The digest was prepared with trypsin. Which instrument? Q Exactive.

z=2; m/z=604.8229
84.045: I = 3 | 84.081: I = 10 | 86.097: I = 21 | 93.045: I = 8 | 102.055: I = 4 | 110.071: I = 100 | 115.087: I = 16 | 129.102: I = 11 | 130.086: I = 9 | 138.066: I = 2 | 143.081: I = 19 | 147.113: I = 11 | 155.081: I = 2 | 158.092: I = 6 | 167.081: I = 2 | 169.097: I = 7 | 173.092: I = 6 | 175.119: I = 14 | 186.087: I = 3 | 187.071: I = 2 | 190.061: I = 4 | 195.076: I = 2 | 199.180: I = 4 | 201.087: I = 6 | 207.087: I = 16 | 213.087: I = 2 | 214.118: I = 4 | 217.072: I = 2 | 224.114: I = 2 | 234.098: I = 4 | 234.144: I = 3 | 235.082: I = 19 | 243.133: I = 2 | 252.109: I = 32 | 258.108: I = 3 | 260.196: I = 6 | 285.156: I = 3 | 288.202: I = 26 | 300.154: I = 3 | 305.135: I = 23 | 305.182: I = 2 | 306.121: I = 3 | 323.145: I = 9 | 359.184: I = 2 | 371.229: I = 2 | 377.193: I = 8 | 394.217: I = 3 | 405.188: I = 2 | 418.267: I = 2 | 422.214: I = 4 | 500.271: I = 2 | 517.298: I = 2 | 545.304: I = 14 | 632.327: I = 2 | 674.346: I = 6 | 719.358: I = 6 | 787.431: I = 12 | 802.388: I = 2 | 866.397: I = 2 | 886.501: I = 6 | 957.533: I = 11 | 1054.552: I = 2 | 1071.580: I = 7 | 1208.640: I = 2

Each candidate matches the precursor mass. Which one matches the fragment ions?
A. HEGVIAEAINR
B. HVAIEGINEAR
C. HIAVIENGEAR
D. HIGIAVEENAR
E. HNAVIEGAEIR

HNAVIEGAEIR, choice E. Matched b and y fragment ions: 2 for A, 2 for B, 2 for C, 3 for D and 12 for E.

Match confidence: confident
Explained peaks: 84.05 Imm-E-H2O; 86.10 Imm-L/I; 102.06 Imm-E; 110.07 Imm-H; 158.09 y1-NH3; 173.09 internal AE-CO; 175.12 y1; 186.09 internal NA; 187.07 internal EG; 201.09 internal AE; 224.11 a2; 234.10 b2-H2O; 235.08 b2-NH3; 243.13 internal IE; 252.11 b2; 258.11 internal EGA; 285.16 internal NAV; 288.20 y2; 300.15 internal IEG; 305.14 b3-H2O; 306.12 b3-NH3; 323.15 b3; 394.22 y7++; 405.19 b4-NH3; 422.21 b4; 545.30 y5; 674.35 y6; 787.43 y7; 886.50 y8; 957.53 y9; 1054.55 y10-NH3; 1071.58 y10; 1208.64 precursor
Probably co-isolated: AAAEM(ox)SDQELK/2 at m/z 604.78, with 143.08 b2; 147.11 y1; 214.12 b3; 260.20 y2; 517.30 y4; 632.33 y5; 719.36 y6